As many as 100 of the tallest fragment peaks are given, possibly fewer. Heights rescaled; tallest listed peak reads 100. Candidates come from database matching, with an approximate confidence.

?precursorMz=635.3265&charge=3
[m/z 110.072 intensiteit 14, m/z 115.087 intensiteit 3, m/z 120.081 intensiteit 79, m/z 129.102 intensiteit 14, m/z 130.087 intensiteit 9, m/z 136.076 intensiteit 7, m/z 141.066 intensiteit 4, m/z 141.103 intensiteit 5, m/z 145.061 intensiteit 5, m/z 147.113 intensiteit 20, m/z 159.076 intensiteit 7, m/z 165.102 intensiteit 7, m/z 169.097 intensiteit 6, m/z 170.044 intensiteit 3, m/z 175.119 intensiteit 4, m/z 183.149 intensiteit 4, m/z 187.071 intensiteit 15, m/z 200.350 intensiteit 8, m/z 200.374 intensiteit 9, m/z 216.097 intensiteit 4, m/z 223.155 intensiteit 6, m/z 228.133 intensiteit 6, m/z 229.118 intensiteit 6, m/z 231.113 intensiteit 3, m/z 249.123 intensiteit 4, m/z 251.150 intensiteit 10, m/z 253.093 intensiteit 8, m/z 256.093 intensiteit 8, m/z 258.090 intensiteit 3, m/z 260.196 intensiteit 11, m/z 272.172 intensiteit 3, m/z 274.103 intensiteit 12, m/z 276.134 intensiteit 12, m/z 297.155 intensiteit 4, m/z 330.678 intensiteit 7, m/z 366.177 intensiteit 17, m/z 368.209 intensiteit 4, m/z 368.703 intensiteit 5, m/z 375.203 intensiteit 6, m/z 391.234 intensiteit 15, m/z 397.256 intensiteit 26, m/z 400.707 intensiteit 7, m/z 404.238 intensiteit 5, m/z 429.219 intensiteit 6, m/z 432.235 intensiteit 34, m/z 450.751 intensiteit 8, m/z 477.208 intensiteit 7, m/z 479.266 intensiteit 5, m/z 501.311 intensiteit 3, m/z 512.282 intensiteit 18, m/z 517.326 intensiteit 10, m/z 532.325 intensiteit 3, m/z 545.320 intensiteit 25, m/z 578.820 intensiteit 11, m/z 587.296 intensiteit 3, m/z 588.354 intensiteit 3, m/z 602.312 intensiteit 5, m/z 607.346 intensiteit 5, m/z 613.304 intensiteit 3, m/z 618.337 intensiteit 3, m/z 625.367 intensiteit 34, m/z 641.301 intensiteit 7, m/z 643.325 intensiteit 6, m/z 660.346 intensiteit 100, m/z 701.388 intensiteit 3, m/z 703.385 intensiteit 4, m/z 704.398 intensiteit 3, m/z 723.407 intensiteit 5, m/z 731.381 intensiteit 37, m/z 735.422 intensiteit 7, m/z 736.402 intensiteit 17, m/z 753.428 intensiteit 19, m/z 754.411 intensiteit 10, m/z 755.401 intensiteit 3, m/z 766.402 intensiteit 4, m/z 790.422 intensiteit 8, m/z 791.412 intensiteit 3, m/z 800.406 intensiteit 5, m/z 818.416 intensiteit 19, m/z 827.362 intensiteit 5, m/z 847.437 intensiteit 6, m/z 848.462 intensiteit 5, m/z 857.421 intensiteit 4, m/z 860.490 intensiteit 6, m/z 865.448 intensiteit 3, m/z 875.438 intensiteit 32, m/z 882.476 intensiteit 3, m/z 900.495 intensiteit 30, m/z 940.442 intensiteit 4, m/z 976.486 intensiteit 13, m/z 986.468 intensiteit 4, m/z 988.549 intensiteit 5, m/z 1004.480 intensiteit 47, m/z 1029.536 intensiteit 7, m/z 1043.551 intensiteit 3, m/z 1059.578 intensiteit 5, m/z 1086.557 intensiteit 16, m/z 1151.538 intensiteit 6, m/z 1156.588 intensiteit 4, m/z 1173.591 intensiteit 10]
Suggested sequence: RAGFIDASGEFQLDHIK
How sure: 0.99
Modifications: none
Chemical formula: C85H130N24O26
Calculated monoisotopic mass: 1902.9588 Da
Error: -0.6 ppm
Intensity explained: 79%
Residues the ladder does not order: R1-F4
Fragment assignments: 660.35 = b6; 120.08 = Imm-F; 1004.48 = b10; 731.38 = b7; 432.24 = b4; 625.37 = y5; 875.44 = b9; 900.50 = y7; 397.26 = y3; 545.32 = b5; 147.11 = y1; 753.43 = y6; 818.42 = b8; 512.28 = y4; 366.18 = internal-LDH; 736.40 = y6-NH3; 1086.56 = y9; 187.07 = internal-DA; 110.07 = Imm-H; 129.10 = y1-H2O; 976.49 = a10; 276.13 = internal-FQ; 274.10 = internal-DAS; 260.20 = y2; 517.33 = a5; 251.15 = internal-HI; 1173.59 = y10; 130.09 = y1-NH3; 450.75 = y7²⁺; 253.09 = internal-DH; 790.42 = a8; 256.09 = internal-DAS-H2O; 400.71 = b8-H2O²⁺; 159.08 = internal-AS; 735.42 = y6-H2O; 330.68 = b6²⁺; 1029.54 = y8; 229.12 = internal-ID; 223.16 = internal-HI-CO; 1151.54 = b11; 429.22 = b9-H2O²⁺; 847.44 = a9; 643.33 = b6-NH3; 404.24 = a4; 145.06 = internal-SG; 800.41 = b8-H2O; 368.70 = y6-NH3²⁺; 216.10 = internal-ASG; 141.07 = internal-AS-H2O; 368.21 = y6-H2O²⁺; 986.47 = b10-H2O; 857.42 = b9-H2O; 703.39 = a7; 587.30 = y10²⁺; 882.48 = y7-H2O

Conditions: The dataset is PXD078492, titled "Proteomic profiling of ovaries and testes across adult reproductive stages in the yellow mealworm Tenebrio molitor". Material from Tenebrio molitor was analysed. The protease used was trypsin. MS instrument: Q Exactive HF | fragmentation: HCD.